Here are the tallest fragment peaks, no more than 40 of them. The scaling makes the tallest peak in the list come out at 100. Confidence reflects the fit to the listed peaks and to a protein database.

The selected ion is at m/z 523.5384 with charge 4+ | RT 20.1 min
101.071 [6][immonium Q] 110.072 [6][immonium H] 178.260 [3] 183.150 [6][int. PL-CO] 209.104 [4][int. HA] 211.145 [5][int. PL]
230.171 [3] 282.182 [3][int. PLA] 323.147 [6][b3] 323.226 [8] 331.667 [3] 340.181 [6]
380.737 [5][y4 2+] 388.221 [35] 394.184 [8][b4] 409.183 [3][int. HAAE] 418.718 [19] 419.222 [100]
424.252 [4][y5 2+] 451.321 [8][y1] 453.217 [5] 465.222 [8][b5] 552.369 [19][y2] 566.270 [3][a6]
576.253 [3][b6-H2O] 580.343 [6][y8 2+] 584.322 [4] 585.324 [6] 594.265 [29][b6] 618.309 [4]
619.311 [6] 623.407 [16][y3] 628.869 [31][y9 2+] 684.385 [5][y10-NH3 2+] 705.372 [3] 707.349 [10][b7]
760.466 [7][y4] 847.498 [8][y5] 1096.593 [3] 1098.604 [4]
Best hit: GQHAAEIQPLAQSHATK(+304.21) (confidence 99%)
Calculated monoisotopic mass: 2090.1193 Da | Precursor error: +2.5 ppm | Explained intensity: 50% | Cleavages seen: 12 of 16 | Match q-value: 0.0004 | Protein: Myoglobin (Mb, P04247) | Location: 81-97 | Protein's organism: Mus musculus | Neutral mass: 2090.124 Da | Stretches of unproven order: G1-H3, L10-Q12

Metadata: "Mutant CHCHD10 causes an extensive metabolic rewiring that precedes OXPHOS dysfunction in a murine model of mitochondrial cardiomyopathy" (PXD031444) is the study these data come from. Species: Mus musculus. Sample details: material: heart. Digestion protease: trypsin. Fragmentation was carried out by HCD, with Orbitrap Fusion Lumos as the instrument.